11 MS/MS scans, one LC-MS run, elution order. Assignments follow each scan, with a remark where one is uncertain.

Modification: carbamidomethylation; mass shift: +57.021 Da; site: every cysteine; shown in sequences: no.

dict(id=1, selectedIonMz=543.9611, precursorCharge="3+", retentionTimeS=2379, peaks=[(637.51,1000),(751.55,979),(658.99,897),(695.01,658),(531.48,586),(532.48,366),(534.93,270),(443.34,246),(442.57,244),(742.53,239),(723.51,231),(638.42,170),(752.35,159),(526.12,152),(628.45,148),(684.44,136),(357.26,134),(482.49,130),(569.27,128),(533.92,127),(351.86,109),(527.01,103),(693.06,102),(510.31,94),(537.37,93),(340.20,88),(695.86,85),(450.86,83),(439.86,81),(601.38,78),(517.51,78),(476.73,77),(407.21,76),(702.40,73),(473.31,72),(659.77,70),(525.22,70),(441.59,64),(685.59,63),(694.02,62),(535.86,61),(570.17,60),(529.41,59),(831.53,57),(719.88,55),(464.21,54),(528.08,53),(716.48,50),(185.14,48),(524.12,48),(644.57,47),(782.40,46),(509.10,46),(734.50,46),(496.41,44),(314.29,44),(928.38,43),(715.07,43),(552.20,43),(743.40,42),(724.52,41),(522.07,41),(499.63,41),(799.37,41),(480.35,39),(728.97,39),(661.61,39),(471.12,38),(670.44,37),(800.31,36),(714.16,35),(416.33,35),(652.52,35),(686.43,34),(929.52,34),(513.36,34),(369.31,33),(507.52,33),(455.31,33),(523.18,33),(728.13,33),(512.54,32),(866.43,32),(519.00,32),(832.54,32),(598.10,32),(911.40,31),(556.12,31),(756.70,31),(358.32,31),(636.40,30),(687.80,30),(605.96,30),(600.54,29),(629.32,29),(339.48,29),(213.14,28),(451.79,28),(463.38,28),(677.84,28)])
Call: KLDPN[Deamidated]TEETKNLVK
Certainty: high
Peak annotations: 473.31: y4+ | 601.38: y5+ | 702.40: y6+ | 351.86: y6++ | 831.53: y7+ | 531.48: y9++ | 637.51: y11++ | 695.01: y12++ | 751.55: y13++ | 357.26: b3+ | 569.27: b5+ | 670.44: b6+ | 799.37: b7+ | 928.38: b8+ | 693.06: b12++ | 340.20: b3-NH3+ | 742.53: b13++ or y13-H2O++ | 358.32: b3+ iso1 | 570.17: b5+ iso1 | 832.54: y7+ iso1

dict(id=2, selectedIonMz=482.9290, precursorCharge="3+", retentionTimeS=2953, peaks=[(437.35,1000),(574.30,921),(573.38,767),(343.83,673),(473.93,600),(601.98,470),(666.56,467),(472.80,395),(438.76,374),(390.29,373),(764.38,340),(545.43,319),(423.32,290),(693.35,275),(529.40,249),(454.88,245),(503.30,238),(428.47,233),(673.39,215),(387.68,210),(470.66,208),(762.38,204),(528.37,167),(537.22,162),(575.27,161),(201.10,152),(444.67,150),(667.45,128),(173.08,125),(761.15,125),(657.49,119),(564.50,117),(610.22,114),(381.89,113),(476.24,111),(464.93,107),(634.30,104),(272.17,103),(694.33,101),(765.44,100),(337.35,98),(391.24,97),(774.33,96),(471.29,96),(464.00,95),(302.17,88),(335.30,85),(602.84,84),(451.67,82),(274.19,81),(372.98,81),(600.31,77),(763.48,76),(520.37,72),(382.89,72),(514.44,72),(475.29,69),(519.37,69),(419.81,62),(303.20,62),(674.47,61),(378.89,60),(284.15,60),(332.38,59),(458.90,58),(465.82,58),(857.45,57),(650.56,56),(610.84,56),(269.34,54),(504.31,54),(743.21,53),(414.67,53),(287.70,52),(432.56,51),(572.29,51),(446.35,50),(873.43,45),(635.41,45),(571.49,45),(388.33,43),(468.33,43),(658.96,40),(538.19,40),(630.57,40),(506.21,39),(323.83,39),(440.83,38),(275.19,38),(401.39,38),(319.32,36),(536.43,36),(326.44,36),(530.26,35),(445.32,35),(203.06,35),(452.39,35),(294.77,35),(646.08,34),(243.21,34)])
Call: unidentified

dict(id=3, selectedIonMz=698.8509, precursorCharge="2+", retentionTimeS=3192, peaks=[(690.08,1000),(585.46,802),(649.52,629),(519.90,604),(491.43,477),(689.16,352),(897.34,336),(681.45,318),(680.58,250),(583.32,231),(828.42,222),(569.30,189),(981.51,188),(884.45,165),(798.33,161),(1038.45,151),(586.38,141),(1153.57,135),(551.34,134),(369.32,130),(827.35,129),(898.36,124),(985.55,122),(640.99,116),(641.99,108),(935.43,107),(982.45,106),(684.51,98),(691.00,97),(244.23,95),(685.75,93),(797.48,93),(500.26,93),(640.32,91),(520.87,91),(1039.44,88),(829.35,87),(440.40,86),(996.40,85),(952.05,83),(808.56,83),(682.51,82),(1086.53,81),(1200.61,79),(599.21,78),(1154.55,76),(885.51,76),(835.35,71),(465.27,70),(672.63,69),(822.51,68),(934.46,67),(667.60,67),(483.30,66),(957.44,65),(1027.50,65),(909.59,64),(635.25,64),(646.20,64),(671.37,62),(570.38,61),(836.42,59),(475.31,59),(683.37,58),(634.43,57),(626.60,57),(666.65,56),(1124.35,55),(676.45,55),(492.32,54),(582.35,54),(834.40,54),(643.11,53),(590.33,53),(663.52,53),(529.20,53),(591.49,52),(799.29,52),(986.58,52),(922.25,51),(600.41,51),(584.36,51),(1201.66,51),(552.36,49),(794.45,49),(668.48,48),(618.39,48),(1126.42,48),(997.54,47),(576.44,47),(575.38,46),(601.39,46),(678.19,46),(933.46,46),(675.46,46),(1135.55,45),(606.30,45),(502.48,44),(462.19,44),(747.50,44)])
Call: LLMGPGPSNCPPR selected as M+1
Certainty: high
Peak annotations: 369.32: y3+ | 529.20: y4+ | 827.35: y7+ | 884.45: y8+ | 981.51: y9+ | 491.43: y9++ | 1038.45: y10+ | 519.90: y10++ | 585.46: y11++ | 569.30: b6+ | 1027.50: b10+ | 551.34: b6-H2O+ | 689.16: p-H2O++ | 552.36: b6-H2O+ iso1 | 570.38: b6+ iso1 | 885.51: y8+ iso1 | 982.45: y9+ iso1 | 1039.44: y10+ iso1

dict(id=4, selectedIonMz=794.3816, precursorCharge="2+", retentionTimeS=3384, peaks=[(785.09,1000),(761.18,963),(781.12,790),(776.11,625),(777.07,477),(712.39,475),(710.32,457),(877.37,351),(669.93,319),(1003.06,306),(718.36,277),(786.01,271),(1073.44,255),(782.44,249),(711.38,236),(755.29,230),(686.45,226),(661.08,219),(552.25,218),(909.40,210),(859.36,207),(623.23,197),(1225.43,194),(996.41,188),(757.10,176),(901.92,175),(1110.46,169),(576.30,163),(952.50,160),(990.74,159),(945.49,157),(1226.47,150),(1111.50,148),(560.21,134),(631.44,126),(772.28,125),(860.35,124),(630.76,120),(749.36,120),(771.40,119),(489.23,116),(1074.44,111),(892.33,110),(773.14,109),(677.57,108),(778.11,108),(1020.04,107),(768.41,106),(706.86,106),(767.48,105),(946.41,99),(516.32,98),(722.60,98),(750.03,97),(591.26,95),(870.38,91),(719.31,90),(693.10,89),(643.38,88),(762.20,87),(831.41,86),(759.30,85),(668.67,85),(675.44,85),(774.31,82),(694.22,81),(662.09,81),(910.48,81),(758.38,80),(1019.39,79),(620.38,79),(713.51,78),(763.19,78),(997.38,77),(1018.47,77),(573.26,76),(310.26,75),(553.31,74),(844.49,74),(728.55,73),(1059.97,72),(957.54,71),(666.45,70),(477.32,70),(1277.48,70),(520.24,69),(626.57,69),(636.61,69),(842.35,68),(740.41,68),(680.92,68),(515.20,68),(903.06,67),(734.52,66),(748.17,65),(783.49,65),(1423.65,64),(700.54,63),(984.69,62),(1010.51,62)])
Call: FTIDNSQASANQYK selected as M+1
Certainty: fairly high
Peak annotations: 310.26: y2+ | 552.25: y4+ | 623.23: y5+ | 710.32: y6+ | 909.40: y8+ | 996.41: y9+ | 1110.46: y10+ | 1225.43: y11+ | 669.93: y12++ | 477.32: b4+ | 591.26: b5+ | 877.37: b8+ | 1277.48: b12+ | 892.33: y8-NH3+ | 573.26: b5-H2O+ | 859.36: b8-H2O+ | 1018.47: b10-NH3+ | 1423.65: b13-NH3+ | 785.09: p-H2O++ | 553.31: y4+ iso1 | 711.38: y6+ iso1 | 910.48: y8+ iso1 | 997.38: y9+ iso1 | 1111.50: y10+ iso1 | 1226.47: y11+ iso1

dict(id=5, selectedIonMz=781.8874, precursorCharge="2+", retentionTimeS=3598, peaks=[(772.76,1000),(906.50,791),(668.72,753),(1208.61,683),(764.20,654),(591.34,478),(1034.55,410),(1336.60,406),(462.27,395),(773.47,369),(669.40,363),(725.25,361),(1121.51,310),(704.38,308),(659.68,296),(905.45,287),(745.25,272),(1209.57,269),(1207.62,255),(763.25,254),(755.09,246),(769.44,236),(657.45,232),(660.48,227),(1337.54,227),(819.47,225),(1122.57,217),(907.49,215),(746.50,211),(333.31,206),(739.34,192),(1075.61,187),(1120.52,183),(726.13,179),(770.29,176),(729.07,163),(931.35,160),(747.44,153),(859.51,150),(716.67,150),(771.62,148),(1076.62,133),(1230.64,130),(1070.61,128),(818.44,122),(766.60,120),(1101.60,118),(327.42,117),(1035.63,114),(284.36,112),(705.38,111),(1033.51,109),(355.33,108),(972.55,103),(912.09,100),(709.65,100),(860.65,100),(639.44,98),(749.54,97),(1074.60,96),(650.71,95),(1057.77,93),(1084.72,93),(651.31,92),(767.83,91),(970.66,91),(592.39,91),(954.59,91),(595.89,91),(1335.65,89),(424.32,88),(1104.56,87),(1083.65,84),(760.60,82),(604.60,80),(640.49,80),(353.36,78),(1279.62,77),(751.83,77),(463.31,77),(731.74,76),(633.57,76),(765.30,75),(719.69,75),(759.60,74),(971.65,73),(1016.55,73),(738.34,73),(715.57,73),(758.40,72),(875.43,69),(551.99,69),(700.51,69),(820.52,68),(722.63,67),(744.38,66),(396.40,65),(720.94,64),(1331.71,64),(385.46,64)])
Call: ILGASSQSN[Deamidated]LEETGR
Certainty: high
Peak annotations: 333.31: y3+ | 462.27: y4+ | 591.34: y5+ | 704.38: y6+ | 819.47: y7+ | 906.50: y8+ | 1034.55: y9+ | 1121.51: y10+ | 1208.61: y11+ | 1279.62: y12+ | 1336.60: y13+ | 668.72: y13++ | 725.25: y14++ | 284.36: b3+ | 355.33: b4+ | 657.45: b7+ | 744.38: b8+ | 859.51: b9+ | 972.55: b10+ | 1101.60: b11+ | 1230.64: b12+ | 1331.71: b13+ | 1016.55: y9-H2O+ | 1104.56: y10-NH3+ | 424.32: b5-H2O+ | 639.44: b7-H2O+ | 954.59: b10-H2O+ | 1083.65: b11-H2O+ | 772.76: p-H2O++ | 463.31: y4+ iso1 | 592.39: y5+ iso1 | 705.38: y6+ iso1 | 820.52: y7+ iso1 | 860.65: b9+ iso1 | 907.49: y8+ iso1 | 1035.63: y9+ iso1 | 1122.57: y10+ iso1 | 1209.57: y11+ iso1 | 1337.54: y13+ iso1

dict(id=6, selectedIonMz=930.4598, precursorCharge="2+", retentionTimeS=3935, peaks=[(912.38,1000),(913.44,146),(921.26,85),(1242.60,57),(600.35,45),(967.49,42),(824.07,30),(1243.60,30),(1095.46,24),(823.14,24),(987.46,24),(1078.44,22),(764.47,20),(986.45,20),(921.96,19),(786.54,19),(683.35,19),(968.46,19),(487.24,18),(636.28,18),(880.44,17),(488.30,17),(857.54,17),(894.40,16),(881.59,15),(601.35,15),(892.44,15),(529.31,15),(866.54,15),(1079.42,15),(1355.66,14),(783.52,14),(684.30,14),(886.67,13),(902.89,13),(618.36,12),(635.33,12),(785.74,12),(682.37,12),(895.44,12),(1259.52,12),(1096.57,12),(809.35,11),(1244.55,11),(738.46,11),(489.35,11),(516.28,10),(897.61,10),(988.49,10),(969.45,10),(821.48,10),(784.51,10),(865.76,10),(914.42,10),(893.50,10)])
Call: KFNNLFQSGNYQEAAK selected as M+1
Certainty: high
Peak annotations: 967.49: y9+ | 1095.46: y10+ | 1242.60: y11+ | 1078.44: y10-NH3+ | 600.35: b5-NH3+ | 921.26: p-H2O++ | 601.35: b5-NH3+ iso1 | 968.46: y9+ iso1 | 1079.42: y10-NH3+ iso1 | 1096.57: y10+ iso1 | 1243.60: y11+ iso1

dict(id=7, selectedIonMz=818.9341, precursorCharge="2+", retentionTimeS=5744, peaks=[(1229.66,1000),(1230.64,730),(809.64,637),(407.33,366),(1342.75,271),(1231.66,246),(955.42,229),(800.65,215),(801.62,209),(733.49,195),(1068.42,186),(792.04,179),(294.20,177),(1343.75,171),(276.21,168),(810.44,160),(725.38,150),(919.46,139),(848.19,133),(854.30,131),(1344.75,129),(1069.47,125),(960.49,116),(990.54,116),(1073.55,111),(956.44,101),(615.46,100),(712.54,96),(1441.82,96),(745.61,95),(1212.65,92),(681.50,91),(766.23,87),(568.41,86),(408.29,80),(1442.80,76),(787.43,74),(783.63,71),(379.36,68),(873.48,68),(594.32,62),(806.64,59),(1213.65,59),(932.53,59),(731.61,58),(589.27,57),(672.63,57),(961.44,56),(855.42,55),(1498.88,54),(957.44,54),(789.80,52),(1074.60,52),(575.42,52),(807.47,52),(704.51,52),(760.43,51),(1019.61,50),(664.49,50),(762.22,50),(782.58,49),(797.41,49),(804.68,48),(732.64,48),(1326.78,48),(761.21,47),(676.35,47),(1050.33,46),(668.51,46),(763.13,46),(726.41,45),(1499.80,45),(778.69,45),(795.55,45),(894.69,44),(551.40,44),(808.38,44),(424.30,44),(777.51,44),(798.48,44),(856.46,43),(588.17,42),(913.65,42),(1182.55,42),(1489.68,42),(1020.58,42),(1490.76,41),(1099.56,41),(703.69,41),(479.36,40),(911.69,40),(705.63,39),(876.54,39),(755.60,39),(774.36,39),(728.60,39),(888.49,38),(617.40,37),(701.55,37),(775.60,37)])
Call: HGVIPLSTYMLNYK selected as M+1
Certainty: high
Peak annotations: 424.30: y3+ | 668.51: y5+ | 932.53: y7+ | 1019.61: y8+ | 1229.66: y10+ | 615.46: y10++ | 1342.75: y11+ | 1441.82: y12+ | 1498.88: y13+ | 294.20: b3+ | 407.33: b4+ | 617.40: b6+ | 704.51: b7+ | 1099.56: b10+ | 1212.65: b11+ | 1326.78: b12+ | 1489.68: b13+ | 745.61: b13++ | 712.54: y12-H2O++ | 276.21: b3-H2O+ | 787.43: b8-H2O+ | 379.36: a4+ | 777.51: a8+ | 809.64: p-H2O++ | 408.29: b4+ iso1 | 1020.58: y8+ iso1 | 1213.65: b11+ iso1 | 1230.64: y10+ iso1 | 1343.75: y11+ iso1 | 1442.80: y12+ iso1 | 1490.76: b13+ iso1 | 1499.80: y13+ iso1

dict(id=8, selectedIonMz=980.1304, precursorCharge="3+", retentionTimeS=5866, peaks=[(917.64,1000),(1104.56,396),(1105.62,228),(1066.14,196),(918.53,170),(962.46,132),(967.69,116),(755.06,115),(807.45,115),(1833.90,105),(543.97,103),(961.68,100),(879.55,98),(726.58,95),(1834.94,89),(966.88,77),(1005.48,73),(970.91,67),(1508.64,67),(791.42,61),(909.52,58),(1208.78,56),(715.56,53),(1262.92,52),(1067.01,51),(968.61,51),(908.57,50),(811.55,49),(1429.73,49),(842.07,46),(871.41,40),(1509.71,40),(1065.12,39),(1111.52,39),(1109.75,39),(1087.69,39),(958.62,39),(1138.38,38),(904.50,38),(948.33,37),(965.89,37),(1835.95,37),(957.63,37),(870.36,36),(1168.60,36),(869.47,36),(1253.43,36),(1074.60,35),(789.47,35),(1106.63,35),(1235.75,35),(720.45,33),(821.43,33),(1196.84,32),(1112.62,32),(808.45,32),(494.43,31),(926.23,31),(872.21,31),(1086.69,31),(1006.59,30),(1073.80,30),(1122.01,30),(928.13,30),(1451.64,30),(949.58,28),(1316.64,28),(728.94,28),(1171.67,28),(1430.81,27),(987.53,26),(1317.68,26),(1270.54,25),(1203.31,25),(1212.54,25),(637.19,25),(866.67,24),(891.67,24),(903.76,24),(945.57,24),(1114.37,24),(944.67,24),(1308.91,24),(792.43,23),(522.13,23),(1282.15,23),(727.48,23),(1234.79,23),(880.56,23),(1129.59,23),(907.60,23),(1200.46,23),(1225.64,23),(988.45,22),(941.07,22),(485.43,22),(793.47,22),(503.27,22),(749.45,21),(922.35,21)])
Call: HAIEAPTSPTVPDIGPEGYTLDENEER selected as M+1
Certainty: high
Peak annotations: 791.42: y6+ | 1168.60: y9+ | 1225.64: y10+ | 1451.64: y12+ | 726.58: y12++ | 1508.64: y13+ | 755.06: y13++ | 811.55: y14++ | 1833.90: y16+ | 917.64: y16++ | 1066.14: y19++ | 1208.78: y22++ | 720.45: b7+ | 807.45: b8+ | 1104.56: b11+ | 1316.64: b13+ | 1429.73: b14+ | 543.97: b11-H2O++ | 808.45: b8+ iso1 | 1105.62: b11+ iso1 | 1430.81: b14+ iso1 | 1509.71: y13+ iso1 | 1834.94: y16+ iso1

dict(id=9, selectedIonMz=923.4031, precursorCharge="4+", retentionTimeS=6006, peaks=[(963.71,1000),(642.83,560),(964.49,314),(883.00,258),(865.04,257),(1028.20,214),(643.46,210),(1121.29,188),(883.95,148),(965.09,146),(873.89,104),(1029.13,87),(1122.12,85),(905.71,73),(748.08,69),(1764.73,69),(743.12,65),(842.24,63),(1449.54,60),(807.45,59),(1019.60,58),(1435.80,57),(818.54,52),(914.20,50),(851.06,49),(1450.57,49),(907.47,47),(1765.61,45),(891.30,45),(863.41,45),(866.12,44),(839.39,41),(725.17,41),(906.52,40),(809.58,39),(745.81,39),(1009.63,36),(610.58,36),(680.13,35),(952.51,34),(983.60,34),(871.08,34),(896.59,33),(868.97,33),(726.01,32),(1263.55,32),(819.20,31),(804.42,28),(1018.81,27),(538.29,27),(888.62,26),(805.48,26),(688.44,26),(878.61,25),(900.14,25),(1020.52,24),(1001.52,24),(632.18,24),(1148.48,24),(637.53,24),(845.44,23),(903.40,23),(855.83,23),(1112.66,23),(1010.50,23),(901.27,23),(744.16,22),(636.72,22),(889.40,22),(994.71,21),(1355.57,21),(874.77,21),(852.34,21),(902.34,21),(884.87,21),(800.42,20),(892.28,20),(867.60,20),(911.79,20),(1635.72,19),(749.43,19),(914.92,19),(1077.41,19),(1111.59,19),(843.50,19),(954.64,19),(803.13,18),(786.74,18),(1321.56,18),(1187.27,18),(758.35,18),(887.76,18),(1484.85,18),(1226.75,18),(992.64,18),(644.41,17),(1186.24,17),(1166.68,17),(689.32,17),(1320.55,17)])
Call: KPDDWDDEM[Oxidation]DGEWEPPQIDNPEYKGEWKPK selected as M+1
Certainty: medium
Peak annotations: 963.71: y16++ | 642.83: y16+++ | 1028.20: y17++ | 1121.29: y18++ | 1001.52: b8+ | 1148.48: b9+ | 1449.54: b12+ | 1764.73: b14+ | 883.00: b14++ | 873.89: b14-H2O++ | 1450.57: b12+ iso1 | 1765.61: b14+ iso1

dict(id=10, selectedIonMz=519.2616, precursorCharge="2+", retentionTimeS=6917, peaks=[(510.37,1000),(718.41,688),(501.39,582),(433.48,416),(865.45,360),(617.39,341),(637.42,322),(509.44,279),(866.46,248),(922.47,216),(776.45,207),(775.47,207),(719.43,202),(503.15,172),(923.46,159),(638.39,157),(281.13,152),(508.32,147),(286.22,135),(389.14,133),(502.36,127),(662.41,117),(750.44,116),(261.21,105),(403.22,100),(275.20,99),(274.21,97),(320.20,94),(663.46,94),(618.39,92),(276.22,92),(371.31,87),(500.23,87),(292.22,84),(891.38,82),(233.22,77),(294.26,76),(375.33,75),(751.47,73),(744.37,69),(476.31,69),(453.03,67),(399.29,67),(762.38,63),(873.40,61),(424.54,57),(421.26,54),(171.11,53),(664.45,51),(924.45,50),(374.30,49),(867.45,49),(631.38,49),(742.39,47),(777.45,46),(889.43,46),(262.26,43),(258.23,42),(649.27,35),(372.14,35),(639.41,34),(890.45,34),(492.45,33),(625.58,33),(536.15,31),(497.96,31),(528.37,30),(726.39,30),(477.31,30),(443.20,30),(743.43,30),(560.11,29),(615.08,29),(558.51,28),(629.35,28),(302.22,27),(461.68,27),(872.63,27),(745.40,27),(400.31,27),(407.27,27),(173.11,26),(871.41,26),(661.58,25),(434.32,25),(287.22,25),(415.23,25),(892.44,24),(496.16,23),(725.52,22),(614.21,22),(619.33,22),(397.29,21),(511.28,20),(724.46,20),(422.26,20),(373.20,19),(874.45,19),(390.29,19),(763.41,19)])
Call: N[Deamidated]GFTDLLEK
Certainty: high
Peak annotations: 389.14: y3+ | 502.36: y4+ | 617.39: y5+ | 718.41: y6+ | 865.45: y7+ | 433.48: y7++ | 922.47: y8+ | 173.11: b2+ | 320.20: b3+ | 421.26: b4+ | 536.15: b5+ | 649.27: b6+ | 762.38: b7+ | 891.38: b8+ | 371.31: y3-H2O+ | 403.22: b4-H2O+ | 744.37: b7-H2O+ | 873.40: b8-H2O+ | 292.22: a3+ | 510.37: p-H2O++ | 390.29: y3+ iso1 | 422.26: b4+ iso1 | 618.39: y5+ iso1 | 719.43: y6+ iso1 | 763.41: b7+ iso1 | 866.46: y7+ iso1 | 892.44: b8+ iso1 | 923.46: y8+ iso1

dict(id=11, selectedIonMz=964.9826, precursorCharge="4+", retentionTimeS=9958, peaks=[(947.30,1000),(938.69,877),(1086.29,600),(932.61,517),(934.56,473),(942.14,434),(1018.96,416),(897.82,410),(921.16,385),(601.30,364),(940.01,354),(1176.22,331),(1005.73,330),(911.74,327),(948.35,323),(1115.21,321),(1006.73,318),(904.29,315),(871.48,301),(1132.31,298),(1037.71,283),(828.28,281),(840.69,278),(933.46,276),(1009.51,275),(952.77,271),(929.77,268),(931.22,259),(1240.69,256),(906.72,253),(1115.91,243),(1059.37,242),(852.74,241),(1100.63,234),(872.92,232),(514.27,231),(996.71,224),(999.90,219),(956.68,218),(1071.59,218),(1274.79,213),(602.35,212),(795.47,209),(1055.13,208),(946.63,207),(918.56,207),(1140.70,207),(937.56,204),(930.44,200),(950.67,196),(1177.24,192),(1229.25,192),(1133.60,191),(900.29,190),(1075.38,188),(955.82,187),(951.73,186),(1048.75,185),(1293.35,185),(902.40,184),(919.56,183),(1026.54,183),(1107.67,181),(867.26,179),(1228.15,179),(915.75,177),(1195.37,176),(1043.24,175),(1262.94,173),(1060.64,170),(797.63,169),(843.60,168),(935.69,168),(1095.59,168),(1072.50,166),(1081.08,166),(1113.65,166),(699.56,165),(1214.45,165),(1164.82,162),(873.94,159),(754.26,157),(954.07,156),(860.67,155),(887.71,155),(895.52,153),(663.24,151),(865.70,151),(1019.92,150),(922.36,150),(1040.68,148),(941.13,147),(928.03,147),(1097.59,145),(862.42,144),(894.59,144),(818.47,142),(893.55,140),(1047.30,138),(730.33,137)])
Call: LLVAHEATHTMGFAAEIAATVQSECFLNLESPIER selected as M+1
Certainty: low
Peak annotations: 514.27: y4+ | 601.30: y5+ | 730.33: y6+ | 843.60: y7+ | 663.24: b6+ | 932.61: b18++ | 1018.96: b20++ | 1132.31: b22++ | 1115.21: b31+++

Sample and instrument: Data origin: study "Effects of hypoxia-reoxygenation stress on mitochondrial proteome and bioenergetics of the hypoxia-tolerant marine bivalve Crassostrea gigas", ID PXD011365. The sample analysed here came from Magallana gigas. Digestion enzyme: trypsin. Fragmented using CID. Fragments were measured at unit resolution, so match them within 0.5 m/z.